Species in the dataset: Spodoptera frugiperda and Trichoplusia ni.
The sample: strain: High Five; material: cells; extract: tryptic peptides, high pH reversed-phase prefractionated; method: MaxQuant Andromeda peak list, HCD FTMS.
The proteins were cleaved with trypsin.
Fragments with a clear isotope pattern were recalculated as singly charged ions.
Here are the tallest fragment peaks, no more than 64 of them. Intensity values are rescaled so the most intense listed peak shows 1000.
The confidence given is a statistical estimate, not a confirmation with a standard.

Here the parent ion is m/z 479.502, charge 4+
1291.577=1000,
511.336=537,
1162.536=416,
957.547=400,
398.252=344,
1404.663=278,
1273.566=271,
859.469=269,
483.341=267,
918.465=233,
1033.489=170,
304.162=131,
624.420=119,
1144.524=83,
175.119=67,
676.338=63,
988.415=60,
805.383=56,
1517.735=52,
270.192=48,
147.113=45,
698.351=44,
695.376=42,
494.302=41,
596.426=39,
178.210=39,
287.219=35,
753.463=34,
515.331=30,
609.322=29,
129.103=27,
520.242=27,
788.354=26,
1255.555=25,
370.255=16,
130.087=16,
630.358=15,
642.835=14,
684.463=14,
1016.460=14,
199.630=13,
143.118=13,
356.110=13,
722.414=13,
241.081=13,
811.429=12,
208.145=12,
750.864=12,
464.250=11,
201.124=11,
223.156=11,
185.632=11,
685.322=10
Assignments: [(175.119, "y1"), (199.630, "b3++"), (270.192, "b2"), (304.162, "y2"), (370.255, "a3"), (398.252, "b3"), (483.341, "a4"), (511.336, "b4"), (520.242, "y4"), (596.426, "a5"), (624.420, "b5"), (676.338, "y5"), (750.864, "y12-NH3++"), (753.463, "b6"), (788.354, "y6-NH3"), (805.383, "y6"), (918.465, "y7"), (1016.460, "y8-NH3"), (1033.489, "y8"), (1144.524, "y9-H2O"), (1162.536, "y9"), (1273.566, "y10-H2O"), (1291.577, "y10"), (1404.663, "y11"), (1517.735, "y12")]
Match: RIQLLEEDLERSEER
P(correct): 99%
Formula: C79H135N25O30 | Monoisotopic mass: 1913.9807 Da | Measured neutral mass: 1913.979 Da